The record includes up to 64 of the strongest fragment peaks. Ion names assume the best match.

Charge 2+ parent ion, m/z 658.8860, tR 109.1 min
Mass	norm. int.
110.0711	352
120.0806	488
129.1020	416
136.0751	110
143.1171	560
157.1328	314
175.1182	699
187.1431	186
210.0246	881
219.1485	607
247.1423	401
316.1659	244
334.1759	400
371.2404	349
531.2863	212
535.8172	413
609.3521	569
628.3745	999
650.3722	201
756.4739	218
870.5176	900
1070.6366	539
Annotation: 175.1182 -> y1, 371.2404 -> y3, 628.3745 -> y6, 756.4739 -> y7, 870.5176 -> y8, 1070.6366 -> y10, 535.8172 -> y10++, 609.3521 -> y11++, 247.1423 -> b2, 334.1759 -> b3, 316.1659 -> b3-H2O, 219.1485 -> a2, 650.3722 -> precursor-NH3++, 120.0806 -> F immonium
Ranked matches: {"VFSINKGSIPVR": 0.99}
Molecular formula: C60H101N17O16
Theoretical neutral mass: 1315.7612 Da
Precursor error: -2.9 ppm
Intensity explained: 70%
Bonds covered: 8 of 11
Source protein: Mannose/glucose ABC transporter, glucose-binding periplasmic protein (gtsA, Q88P38)
Position in protein: 337-348
Species: Pseudomonas putida
Neutral mass: 1315.757 Da
Stretches of unproven order: G7-I9, P10-V11

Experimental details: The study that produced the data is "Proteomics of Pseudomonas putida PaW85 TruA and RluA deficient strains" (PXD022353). The sample was sourced from Pseudomonas putida KT2440. Recorded for this sample: strain: PaW85 (KT2440 isogenic); material: whole cells; genotype: rluA deletion; medium: M9 glucose + casamino acids; time: mid-log phase. Cleavage enzyme: trypsin. The measurements were made on LTQ Orbitrap XL.